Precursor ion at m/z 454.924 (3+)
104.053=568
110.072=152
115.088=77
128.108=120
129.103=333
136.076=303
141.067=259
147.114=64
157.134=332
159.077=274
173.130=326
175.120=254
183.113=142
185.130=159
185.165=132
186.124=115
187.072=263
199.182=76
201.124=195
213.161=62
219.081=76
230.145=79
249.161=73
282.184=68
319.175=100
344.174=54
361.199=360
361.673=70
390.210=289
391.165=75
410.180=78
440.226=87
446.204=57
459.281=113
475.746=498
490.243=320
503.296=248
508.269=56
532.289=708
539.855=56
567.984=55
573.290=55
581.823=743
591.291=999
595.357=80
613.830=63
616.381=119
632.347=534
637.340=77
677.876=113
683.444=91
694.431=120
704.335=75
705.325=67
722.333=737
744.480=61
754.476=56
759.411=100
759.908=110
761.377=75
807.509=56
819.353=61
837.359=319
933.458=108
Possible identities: {"VTVIATGFDQRR": "99%"}
Modified residues: none; Elemental formula: C59H99N19O18; Intensity explained: 32%; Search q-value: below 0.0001; Measured neutral mass: 1361.750 Da; Order not shown by the fragments: T6-D9, Q10-R11
Peak identities:
104.053=568 "?"
110.072=152 "?"
115.088=77 "?"
128.108=120 "?"
129.103=333 "?"
136.076=303 "?"
141.067=259 "?"
147.114=64 "?"
157.134=332 "?"
159.077=274 "?"
173.130=326 "a2"
175.120=254 "y1"
183.113=142 "b2-H2O"
185.130=159 "?"
185.165=132 "?"
186.124=115 "?"
187.072=263 "?"
199.182=76 "?"
201.124=195 "b2"
213.161=62 "?"
219.081=76 "?"
230.145=79 "y3²⁺"
249.161=73 "?"
282.184=68 "b3-H2O"
319.175=100 "?"
344.174=54 "?"
361.199=360 "?"
361.673=70 "?"
390.210=289 "?"
391.165=75 "int(FDQ)"
410.180=78 "?"
440.226=87 "y7²⁺"
446.204=57 "?"
459.281=113 "y3"
475.746=498 "y8²⁺"
490.243=320 "?"
503.296=248 "?"
508.269=56 "?"
532.289=708 "y9²⁺"
539.855=56 "?"
567.984=55 "?"
573.290=55 "?"
581.823=743 "y10²⁺"
591.291=999 "?"
595.357=80 "?"
613.830=63 "?"
616.381=119 "?"
632.347=534 "y11²⁺"
637.340=77 "?"
677.876=113 "?"
683.444=91 "?"
694.431=120 "?"
704.335=75 "?"
705.325=67 "?"
722.333=737 "?"
744.480=61 "?"
754.476=56 "?"
759.411=100 "?"
759.908=110 "?"
761.377=75 "y6-NH3"
807.509=56 "?"
819.353=61 "?"
837.359=319 "?"
933.458=108 "y8-NH3"
Likely interfering peptide: LALYKEHTDKLLASGR (4+, m/z 454.51): b2 = 185.130 | y3 = 319.175 | y4 = 390.210 | y5 = 503.296 | y6 = 616.381 | y7 = 744.480

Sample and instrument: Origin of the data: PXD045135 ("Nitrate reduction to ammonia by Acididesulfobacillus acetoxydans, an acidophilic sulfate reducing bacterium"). In terms of species, the sample is from Acididesulfobacillus acetoxydans. Conditions of this sample: strain: DSM 29876; material: cells; medium: anoxic basal medium with glycerol and yeast extract; time: mid-exponential phase; treatment: nitrate as electron acceptor (20 mM nitrate). Protease: trypsin. Fragmentation: HCD; instrument: Orbitrap Exploris 480.